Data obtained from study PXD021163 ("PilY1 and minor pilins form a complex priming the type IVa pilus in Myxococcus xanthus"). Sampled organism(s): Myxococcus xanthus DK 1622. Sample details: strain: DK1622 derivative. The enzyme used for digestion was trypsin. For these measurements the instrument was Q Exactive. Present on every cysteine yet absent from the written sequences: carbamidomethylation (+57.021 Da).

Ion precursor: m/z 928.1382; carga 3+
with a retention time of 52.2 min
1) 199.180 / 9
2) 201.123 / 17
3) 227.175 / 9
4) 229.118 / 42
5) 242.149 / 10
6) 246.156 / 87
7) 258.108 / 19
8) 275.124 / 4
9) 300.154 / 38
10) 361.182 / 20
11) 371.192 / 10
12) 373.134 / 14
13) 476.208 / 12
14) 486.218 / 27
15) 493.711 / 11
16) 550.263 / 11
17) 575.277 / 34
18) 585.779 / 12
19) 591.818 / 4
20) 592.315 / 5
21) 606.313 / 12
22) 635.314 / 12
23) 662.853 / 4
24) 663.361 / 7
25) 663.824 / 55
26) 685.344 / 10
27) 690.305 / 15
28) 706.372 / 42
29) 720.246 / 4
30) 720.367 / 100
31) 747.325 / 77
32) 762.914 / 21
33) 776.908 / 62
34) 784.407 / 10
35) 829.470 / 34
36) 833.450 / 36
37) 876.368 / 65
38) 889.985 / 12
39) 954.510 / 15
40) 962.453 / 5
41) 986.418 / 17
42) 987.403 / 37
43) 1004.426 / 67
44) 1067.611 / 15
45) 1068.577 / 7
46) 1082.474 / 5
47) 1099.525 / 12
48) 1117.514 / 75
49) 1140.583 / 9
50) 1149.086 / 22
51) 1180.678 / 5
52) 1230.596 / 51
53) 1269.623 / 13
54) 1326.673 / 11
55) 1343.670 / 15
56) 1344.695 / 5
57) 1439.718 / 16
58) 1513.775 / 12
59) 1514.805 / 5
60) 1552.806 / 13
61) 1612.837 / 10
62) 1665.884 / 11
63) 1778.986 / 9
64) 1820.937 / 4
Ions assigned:
720.367	b14^2+
246.156	y2
747.325	y7
1117.514	y10
1004.426	y9
876.368	y8
776.908	b15^2+
663.824	b13^2+
1230.596	y11
229.118	b2
300.154	b3
987.403	y9-NH3
833.450	b16^2+
575.277	y5
486.218	b5
1149.086	y21^2+
361.182	y3
258.108	int. QE
201.123	a2
986.418	y9-H2O
1439.718	b14
1343.670	y12
690.305	y6
373.134	int. DAAD
1269.623	b12
1552.806	b15
476.208	y4
889.985	b17^2+
585.779	b11^2+
635.314	b12^2+
1513.775	y14
1099.525	b10
550.263	b10^2+
1665.884	b16
493.711	y9-H2O^2+
242.149	int. LQ
685.344	int. PELHHA
1612.837	y15
371.192	b4
199.180	int. LI-CO
227.175	int. LI
1140.583	y21-NH3^2+
1778.986	b17
962.453	b9
1820.937	y17
275.124	int. HH
Leading candidate: LDAADPELHHAVGLILLQEGDVDDAR (firm, 99%)
Molecular formula: C120H192N34O42; Calculated mass: 2781.3933 Da; Precursor mass error: -0.2 ppm; Matched intensity: 85%; Taxon: Myxococcus xanthus; Neutral mass: 2781.393 Da